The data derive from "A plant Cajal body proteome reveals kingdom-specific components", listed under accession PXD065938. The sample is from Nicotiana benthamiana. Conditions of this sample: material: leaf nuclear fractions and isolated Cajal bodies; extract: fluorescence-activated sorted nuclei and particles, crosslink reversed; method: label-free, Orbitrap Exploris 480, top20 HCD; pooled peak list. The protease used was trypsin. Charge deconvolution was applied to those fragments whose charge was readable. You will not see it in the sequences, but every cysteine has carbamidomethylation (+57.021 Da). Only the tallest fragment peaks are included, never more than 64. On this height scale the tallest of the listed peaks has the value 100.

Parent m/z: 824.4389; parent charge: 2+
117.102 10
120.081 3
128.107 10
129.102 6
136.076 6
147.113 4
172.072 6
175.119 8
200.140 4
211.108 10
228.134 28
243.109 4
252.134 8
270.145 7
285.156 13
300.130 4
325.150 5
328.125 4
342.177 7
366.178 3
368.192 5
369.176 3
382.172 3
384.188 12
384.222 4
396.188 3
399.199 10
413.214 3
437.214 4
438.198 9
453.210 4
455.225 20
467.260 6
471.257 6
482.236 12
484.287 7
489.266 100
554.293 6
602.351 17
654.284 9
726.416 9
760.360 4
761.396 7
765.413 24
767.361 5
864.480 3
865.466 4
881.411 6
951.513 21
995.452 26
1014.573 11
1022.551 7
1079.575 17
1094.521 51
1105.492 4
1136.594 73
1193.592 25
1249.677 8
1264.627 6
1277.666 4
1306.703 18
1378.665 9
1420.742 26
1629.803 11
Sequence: VQNGLGGASVYLPGSTK
Match confidence: secure
Next best: none in contention
Chemical formula: C72H118N20O24
Explained intensity: 57%
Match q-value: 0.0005
Annotation:
117.102 10 unassigned
120.081 3 unassigned
128.107 10 unassigned
129.102 6 y1-H2O
136.076 6 immonium Y
147.113 4 y1
172.072 6 internal NG
175.119 8 unassigned
200.140 4 a2
211.108 10 b2-NH3
228.134 28 b2
243.109 4 internal QN
252.134 8 unassigned
270.145 7 unassigned
285.156 13 internal NGL
300.130 4 internal QNG
325.150 5 b3-NH3
328.125 4 unassigned
342.177 7 b3
366.178 3 unassigned
368.192 5 unassigned
369.176 3 unassigned
382.172 3 b4-NH3
384.188 12 unassigned
384.222 4 unassigned
396.188 3 unassigned
399.199 10 b4
413.214 3 internal QNGL
437.214 4 unassigned
438.198 9 unassigned
453.210 4 unassigned
455.225 20 unassigned
467.260 6 y9-H2O^2
471.257 6 y5-H2O
482.236 12 unassigned
484.287 7 unassigned
489.266 100 y5
554.293 6 unassigned
602.351 17 y6
654.284 9 unassigned
726.416 9 unassigned
760.360 4 unassigned
761.396 7 unassigned
765.413 24 y7
767.361 5 b9-NH3
864.480 3 y8
865.466 4 unassigned
881.411 6 unassigned
951.513 21 y9
995.452 26 unassigned
1014.573 11 unassigned
1022.551 7 y10
1079.575 17 y11
1094.521 51 unassigned
1105.492 4 unassigned
1136.594 73 y12
1193.592 25 unassigned
1249.677 8 y13
1264.627 6 unassigned
1277.666 4 unassigned
1306.703 18 y14
1378.665 9 unassigned
1420.742 26 y15
1629.803 11 unassigned